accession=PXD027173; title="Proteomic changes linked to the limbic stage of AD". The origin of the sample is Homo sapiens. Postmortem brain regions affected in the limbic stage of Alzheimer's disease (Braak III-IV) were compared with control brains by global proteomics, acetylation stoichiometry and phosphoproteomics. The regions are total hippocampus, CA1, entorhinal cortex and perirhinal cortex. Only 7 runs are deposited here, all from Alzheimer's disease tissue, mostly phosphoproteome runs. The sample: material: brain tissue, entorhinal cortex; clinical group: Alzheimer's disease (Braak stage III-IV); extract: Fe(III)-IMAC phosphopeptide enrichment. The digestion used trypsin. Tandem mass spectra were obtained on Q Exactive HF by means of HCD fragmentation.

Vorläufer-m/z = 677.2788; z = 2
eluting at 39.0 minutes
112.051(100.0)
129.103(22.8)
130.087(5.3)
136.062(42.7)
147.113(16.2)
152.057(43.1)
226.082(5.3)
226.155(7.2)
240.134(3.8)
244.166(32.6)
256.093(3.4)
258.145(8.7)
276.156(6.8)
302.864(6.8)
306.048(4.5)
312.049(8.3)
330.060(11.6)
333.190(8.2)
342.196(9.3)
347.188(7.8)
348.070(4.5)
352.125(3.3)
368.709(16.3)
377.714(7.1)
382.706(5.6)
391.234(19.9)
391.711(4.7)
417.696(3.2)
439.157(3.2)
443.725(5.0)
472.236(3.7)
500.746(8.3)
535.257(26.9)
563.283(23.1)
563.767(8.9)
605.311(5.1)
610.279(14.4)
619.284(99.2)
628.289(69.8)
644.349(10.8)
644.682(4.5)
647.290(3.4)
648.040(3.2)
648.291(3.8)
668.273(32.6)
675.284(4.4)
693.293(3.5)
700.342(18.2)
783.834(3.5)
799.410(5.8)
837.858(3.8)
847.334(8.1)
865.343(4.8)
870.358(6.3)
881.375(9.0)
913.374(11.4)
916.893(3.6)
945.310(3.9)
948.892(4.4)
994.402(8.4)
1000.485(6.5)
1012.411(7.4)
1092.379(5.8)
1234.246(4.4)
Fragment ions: 147.113 (y1), 244.166 (y2), 391.234 (y3), 563.283 (y5), 700.342 (y6), 799.410 (y7), 443.725 (y8^2), 472.236 (y9^2), 1000.485 (y10), 500.746 (y10^2), 129.103 (y1-18), 130.087 (y1-17), 226.155 (y2-18), 535.257 (y11-98^2), 563.767 (y12-98^2), 256.093 (b3-98), 693.293 (b8-98), 865.343 (b10-98), 945.310 (b10-18), 1012.411 (b11-98), 1092.379 (b11-18), 628.289 (parent-98^2), 668.273 (parent-18^2)
Peptide candidates:
1) EGS[+79.9663]GGSVHGDFPK | firm
Modifications: phosphorylation on S3 | Elemental formula: C54H81N16O23P | Calculated mass: 1352.5398 Da | Explained intensity: 39% | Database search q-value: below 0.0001 | From protein: Isoform 12 of Sorbin and SH3 domain-containing protein 1 (SORBS1, Q9BX66-12) | Residues: 792-804 | Taxon: Homo sapiens | Neutral mass: 1352.543 Da